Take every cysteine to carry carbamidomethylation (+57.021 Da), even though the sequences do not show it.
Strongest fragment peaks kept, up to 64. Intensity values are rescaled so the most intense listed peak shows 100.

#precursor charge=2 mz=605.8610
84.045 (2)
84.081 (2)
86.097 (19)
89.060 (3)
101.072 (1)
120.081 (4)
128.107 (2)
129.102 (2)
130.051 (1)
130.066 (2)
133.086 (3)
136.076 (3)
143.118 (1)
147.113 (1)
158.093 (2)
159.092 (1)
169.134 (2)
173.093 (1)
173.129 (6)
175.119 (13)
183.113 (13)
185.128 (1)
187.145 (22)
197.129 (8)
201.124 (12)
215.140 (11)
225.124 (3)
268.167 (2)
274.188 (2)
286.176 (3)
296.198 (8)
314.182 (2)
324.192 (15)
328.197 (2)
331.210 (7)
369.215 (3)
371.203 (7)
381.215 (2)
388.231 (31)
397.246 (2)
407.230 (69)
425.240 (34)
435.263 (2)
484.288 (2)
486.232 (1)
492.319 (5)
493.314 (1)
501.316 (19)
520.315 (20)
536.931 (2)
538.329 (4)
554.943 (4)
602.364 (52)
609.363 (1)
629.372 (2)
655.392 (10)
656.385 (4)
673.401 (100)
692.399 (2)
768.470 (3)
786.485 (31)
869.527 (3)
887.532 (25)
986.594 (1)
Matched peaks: y1 +R (175.119); y2 +V (274.188); y3 +G (331.210); y4 +G (388.231); y5 +I (501.316); y6 +T (602.364); y7 +A (673.401); y8 +L (786.485); y9 +T (887.532); y10 +V (986.594); b2 +[-17.0265]-QI (225.124); b3 +V (324.192); b4 +T (425.240); b5 +L (538.329); b6 +A (609.363); y1-NH3 (158.093); y3-NH3 (314.182); y4-NH3 (371.203); y5-NH3 (484.288); y7-H2O (655.392); y7-H2O^2 (328.197); y8-H2O (768.470); y9-H2O (869.527); y9-H2O^2 (435.263); b4-H2O (407.230); b5-H2O (520.315); b7-H2O (692.399); a1 (84.045); a2 (197.129); a3 (296.198); a4 (397.246); internal AT (173.093); internal VT-CO (173.129); internal VT-H2O (183.113); internal LA (185.128); internal TL-CO (187.145); internal VT (201.124); internal TL (215.140); internal TLA-H2O (268.167); internal TLA (286.176); Imm-L/I (86.097); Imm-Q (101.072)
Best candidate: [-17.0265]-QIVTLATIGGVR - 0.99
Modifications: cyclisation to pyroglutamate on the N-terminus | Elemental formula: C54H95N15O16 | Theoretical neutral mass: 1209.7081 Da | Precursor error: -0.6 ppm | Matched intensity: 92% | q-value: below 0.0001 | Taxon: Gibberella zeae | Observed mass: 1209.707 Da | Stretches of unproven order: Q1-I2

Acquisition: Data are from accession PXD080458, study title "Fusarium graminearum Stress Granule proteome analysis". Sample source (organism): Fusarium graminearum. The sample: extract: stress granule-enriched fraction. Proteins were cut into peptides with trypsin. The mass spectrometer used for acquisition was Q Exactive.